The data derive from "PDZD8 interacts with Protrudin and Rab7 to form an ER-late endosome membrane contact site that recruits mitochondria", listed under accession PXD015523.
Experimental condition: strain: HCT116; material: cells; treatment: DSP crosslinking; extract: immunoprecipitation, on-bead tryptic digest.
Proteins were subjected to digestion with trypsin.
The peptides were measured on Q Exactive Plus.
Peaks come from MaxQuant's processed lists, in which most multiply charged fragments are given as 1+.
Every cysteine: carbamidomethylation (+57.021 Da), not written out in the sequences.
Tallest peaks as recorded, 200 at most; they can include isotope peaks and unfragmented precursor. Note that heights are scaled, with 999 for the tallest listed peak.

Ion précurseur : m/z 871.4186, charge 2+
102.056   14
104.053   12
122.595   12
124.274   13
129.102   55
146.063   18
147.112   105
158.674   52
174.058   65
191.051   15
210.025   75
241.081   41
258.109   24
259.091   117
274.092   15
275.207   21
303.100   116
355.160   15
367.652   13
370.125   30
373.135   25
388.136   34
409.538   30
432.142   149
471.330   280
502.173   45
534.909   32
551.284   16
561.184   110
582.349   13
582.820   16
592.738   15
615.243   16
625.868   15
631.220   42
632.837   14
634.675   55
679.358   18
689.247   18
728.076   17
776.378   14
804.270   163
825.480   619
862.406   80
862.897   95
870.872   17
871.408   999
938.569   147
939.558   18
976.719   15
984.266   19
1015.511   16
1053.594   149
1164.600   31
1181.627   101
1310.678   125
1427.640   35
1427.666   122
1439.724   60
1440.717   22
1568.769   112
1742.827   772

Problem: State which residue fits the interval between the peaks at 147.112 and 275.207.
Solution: The gap is 128.095, which matches lysine (K), residue mass 128.095.

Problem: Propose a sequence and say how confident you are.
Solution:
1) (ac)-MEEEQDLPEQPVKK: 0.99

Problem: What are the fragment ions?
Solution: 147.112 -> y1; 275.207 -> y2; 471.330 -> y4; 825.480 -> y7; 938.569 -> y8; 1053.594 -> y9; 1310.678 -> y11; 1439.724 -> y12; 1568.769 -> y13; 174.058 -> b1; 303.100 -> b2; 432.142 -> b3; 561.184 -> b4; 689.247 -> b5; 804.270 -> b6; 129.102 -> y1-H2O; 582.820 -> y10-NH3++; 776.378 -> y13-NH3++; 146.063 -> a1; 862.406 -> parent-H2O++; 862.897 -> parent-NH3++; 241.081 -> internal EE-H2O; 258.109 -> internal EQ; 259.091 -> internal EE; 355.160 -> internal PEQ; 370.125 -> internal EEE-H2O; 373.135 -> internal EQD; 388.136 -> internal EEE; 502.173 -> internal EEQD; 551.284 -> internal PEQPV; 102.056 -> E immonium; 104.053 -> M immonium; 1440.717 -> y12 isotope

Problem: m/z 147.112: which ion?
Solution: Peak m/z 147.112 -> y1: the last residue (K), charge 1+.

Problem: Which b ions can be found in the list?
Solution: b1, b2, b3, b4, b5 and b6.

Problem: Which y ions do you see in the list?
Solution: y1, y2, y4, y7, y8, y9, y11, y12 and y13.